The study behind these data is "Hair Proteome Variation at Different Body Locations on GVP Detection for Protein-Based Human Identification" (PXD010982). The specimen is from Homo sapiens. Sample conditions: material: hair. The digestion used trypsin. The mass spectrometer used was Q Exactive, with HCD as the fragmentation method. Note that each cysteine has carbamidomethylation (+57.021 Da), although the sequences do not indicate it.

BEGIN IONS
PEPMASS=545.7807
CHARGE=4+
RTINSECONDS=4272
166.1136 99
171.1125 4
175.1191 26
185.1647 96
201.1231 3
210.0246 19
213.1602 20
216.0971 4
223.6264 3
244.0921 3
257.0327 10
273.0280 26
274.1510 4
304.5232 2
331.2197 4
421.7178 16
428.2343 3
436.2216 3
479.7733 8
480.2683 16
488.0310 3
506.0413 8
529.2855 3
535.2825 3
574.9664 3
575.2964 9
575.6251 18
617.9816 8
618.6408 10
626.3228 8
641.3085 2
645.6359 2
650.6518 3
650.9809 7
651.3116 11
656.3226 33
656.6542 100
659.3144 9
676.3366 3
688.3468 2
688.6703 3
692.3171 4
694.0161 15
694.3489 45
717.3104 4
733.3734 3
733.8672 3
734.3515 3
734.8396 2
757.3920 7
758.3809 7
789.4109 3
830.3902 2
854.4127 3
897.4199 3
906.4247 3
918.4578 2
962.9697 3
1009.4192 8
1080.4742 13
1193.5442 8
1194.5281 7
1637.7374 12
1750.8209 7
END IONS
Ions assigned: 175.1191 -> y1+ +R, 331.2197 -> y2+ +R, 166.1136 -> y2++, 223.6264 -> y3++ +N[Deamidated], 274.1510 -> y4++ +T, 676.3366 -> y5+ +E, 480.2683 -> y8++ +ALV, 626.3228 -> y10++ +YE, 733.8672 -> y12++ +SQ, 575.2964 -> y14+++ +TR, 656.6542 -> y16+++ +N[Deamidated]E, 694.3489 -> y17+++ +L, 213.1602 -> b2+ +VL, 428.2343 -> y3-H2O+, 529.2855 -> y4-H2O+, 659.3144 -> y5-NH3+, 757.3920 -> y6-H2O+, 758.3809 -> y6-NH3+, 918.4578 -> y15-NH3++, 185.1647 -> a2+, 216.0971 -> internal SQ
Plausible peptides:
* VLN[Deamidated]ETRSQYEALVETN[Deamidated]RR [0.70]
* VLNETRSQYEALVETN[Deamidated]RR as its M+1 isotope [0.10]
* VLNETRSQ[Deamidated]YEALVETN[Deamidated]RR [0.10]